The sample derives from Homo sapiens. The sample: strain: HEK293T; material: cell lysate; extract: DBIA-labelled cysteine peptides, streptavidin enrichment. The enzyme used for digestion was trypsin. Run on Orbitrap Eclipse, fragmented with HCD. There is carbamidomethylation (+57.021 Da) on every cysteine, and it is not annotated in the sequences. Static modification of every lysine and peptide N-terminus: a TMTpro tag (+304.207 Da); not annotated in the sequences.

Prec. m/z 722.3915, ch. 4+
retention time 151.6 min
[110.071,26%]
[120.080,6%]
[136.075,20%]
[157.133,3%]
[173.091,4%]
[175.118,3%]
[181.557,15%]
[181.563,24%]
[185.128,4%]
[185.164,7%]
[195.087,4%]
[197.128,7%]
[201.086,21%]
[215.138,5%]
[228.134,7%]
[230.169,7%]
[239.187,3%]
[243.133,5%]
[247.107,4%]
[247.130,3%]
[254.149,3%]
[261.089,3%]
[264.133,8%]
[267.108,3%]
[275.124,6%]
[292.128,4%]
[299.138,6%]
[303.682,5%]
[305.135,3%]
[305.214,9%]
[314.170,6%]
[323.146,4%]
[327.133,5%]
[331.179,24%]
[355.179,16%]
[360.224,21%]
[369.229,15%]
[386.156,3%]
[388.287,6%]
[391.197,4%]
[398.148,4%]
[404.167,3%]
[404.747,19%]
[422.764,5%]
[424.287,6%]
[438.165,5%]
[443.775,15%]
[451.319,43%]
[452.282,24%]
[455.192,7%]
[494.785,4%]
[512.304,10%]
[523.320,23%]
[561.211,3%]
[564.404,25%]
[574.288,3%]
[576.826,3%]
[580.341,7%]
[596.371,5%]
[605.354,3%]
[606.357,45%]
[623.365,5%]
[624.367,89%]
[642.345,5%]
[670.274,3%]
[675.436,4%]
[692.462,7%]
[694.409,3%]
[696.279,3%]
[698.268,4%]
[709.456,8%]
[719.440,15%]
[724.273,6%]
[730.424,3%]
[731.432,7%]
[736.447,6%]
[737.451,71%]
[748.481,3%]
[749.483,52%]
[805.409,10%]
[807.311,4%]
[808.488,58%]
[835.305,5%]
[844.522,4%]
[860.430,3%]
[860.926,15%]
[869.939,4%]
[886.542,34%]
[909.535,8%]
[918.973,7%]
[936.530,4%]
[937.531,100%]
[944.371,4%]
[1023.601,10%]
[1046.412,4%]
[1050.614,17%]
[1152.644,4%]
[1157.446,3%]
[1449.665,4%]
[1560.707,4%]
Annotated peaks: 451.319 -> y1 +K; 564.404 -> y2 +L; 692.462 -> y3 +Q; 749.483 -> y4 +G; 886.542 -> y5 +H; 443.775 -> y5++; 1023.601 -> y6 +H; 512.304 -> y6++; 1152.644 -> y7 +E; 576.826 -> y7++; 642.345 -> y8++ +M; 805.409 -> y10++ +YY; 918.973 -> y12++ +VQ; 452.282 -> b1 +F; 523.320 -> b2 +A; 624.367 -> b3 +T; 737.451 -> b4 +L; 808.488 -> b5 +A; 937.531 -> b6 +E; 1050.614 -> b7 +L; 675.436 -> y3-NH3; 860.430 -> y11-H2O++; 860.926 -> y11-NH3++; 606.357 -> b3-H2O; 719.440 -> b4-H2O; 424.287 -> a1; 596.371 -> a3; 709.456 -> a4; 909.535 -> a6; 157.133 -> int. LA-CO; 173.091 -> int. AT; 185.128 -> int. LA; 195.087 -> int. HG; 197.128 -> int. TL-H2O; 201.086 -> int. AE; 215.138 -> int. TL; 228.134 -> int. VQ; 243.133 -> int. EL; 247.130 -> int. HH-CO; 261.089 -> int. ME; 264.133 -> int. QY-CO; 267.108 -> int. EH; 275.124 -> int. HH; 292.128 -> int. QY; 299.138 -> int. YY-CO; 314.170 -> int. LAE; 323.146 -> int. HGQ; 327.133 -> int. YY; 386.156 -> int. EHH-H2O; 391.197 -> int. VQY; 398.148 -> int. MEH; 404.167 -> int. EHH; 455.192 -> int. QYY; 561.211 -> int. YMEH; 110.071 -> imm. H; 120.080 -> imm. F; 136.075 -> imm. Y; 305.214 -> tag ion
Best candidate: FATLAELVQYYMEHHGQLK (prob. 0.99)
Chemical formula: C121[13C]14H206N28[15N]4O35S; Calculated mass: 2885.5395 Da; Source protein: Tyrosine-protein phosphatase non-receptor type 11 (PTPN11, Q06124); Location: 71-89; Taxon: Homo sapiens; Precursor neutral mass: 2885.537 Da; Stretches of unproven order: V8-Q9